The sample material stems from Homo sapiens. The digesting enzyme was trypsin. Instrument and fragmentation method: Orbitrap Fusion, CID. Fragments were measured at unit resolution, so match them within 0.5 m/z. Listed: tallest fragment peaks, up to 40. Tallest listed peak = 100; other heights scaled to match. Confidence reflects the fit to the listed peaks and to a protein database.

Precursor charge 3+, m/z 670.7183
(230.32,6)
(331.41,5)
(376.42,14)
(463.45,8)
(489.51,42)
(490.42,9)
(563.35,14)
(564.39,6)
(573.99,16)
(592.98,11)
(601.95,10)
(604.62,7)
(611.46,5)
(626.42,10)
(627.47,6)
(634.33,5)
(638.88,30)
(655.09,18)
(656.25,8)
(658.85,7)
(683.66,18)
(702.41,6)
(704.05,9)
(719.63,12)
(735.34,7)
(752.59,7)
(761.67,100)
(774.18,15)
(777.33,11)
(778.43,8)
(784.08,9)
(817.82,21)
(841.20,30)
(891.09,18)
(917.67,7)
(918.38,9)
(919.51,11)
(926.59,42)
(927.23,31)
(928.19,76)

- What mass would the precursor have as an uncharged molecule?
  From (m/z − 1.00728) × 3 we get 2009.133 Da.

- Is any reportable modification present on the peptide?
  Yep: a TMT 6/10/11-plex tag on the N-terminus, a TMT 6/10/11-plex tag on K6 and a TMT 6/10/11-plex tag on K11.

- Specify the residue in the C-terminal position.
  K = lysine.

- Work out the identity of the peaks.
  - 376.42: y1 +K(tmt)
- 489.51: y2 +I
- 604.62: y3 +D
- 735.34: y4 +M
- 611.46: y6^2+ +K(tmt)E
- 655.09: y7^2+ +S
- 719.63: y8^2+ +E
- 784.08: y9^2+ +E
- 331.41: b1 +(tmt)-T
- 702.41: b4 +LEE
- 573.99: b6^2+ +SK(tmt)
- 704.05: b8^2+ +EM
- 761.67: b9^2+ +D
- 817.82: b10^2+ +I
- 752.59: b9-18^2+
- 490.42: y2 13C

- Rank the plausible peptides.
  (tmt)-TLEESK(tmt)EMDIK(tmt)
Assignment confidence: 0.99
Runners-up: none close

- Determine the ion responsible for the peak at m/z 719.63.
  The identity of the m/z 719.63 peak is y8^2+: the last 8 residues (ESKEMDIK), charge 2+.

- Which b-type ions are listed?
  b1, b4, b6, b8, b9 and b10.

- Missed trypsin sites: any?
  Total missed: 1 (after K6).

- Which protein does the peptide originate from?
  E3 ubiquitin-protein ligase HUWE1 (HUWE1, Q7Z6Z7), residues 1703 to 1713.